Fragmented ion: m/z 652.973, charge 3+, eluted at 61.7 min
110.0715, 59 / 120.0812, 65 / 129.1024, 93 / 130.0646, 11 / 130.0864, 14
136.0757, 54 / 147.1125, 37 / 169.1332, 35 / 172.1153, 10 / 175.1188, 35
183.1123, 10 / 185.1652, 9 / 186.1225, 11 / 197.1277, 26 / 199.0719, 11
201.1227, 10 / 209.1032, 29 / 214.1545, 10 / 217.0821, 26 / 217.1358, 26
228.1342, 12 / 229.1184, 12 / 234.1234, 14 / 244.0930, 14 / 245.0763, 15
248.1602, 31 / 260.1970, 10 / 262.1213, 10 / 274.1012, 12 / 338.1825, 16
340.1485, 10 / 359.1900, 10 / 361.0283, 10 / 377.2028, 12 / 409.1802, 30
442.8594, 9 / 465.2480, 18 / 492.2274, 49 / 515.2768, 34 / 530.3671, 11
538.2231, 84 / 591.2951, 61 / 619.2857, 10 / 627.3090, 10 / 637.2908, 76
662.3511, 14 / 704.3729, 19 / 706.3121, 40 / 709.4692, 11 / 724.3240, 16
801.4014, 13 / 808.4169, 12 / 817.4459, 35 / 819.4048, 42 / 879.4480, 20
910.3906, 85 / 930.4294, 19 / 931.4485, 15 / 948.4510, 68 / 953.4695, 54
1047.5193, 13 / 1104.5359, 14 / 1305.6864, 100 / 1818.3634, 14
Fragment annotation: 110.07 is imm(H), 129.10 is y1-H2O, 130.09 is y1-NH3, 147.11 is y1, 199.07 is internal SE-H2O, 201.12 is internal EV-CO, 209.10 is b2, 217.08 is internal SE, 229.12 is internal EV, 245.08 is internal ED, 248.16 is y2, 274.10 is internal SEG, 359.19 is y3-H2O, 377.20 is y3, 409.18 is b4, 492.23 is y4, 538.22 is b5, 591.30 is y5, 619.29 is b6-H2O, 637.29 is b6, 704.37 is y6, 706.31 is b7-H2O, 724.32 is b7, 801.40 is y7-H2O, 819.40 is y7, 910.39 is b9, 930.43 is y8-H2O, 948.45 is y8, 1047.52 is y9, 1104.54 is y10
Sequences that fit:
1. HAAEEVSEGVEDLVDETK, high
Modified residues: none | Elemental formula: C81H129N21O35 | Calculated mass: 1955.8960 Da | Matched intensity: 57% | Bond coverage: 15 of 17 | Source protein: Microtubule-associated protein futsch isoform X1 (LOC409051, A0A7M7L2Y3) | Location: 3663-3680 | Measured neutral mass: 1955.897 Da | Order not shown by the fragments: H1-A2, A3-E4

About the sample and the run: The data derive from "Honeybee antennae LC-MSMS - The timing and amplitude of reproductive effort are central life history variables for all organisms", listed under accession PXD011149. The origin of the sample is Apis mellifera. Proteins were proteolysed with trypsin. These spectra were measured on Q Exactive.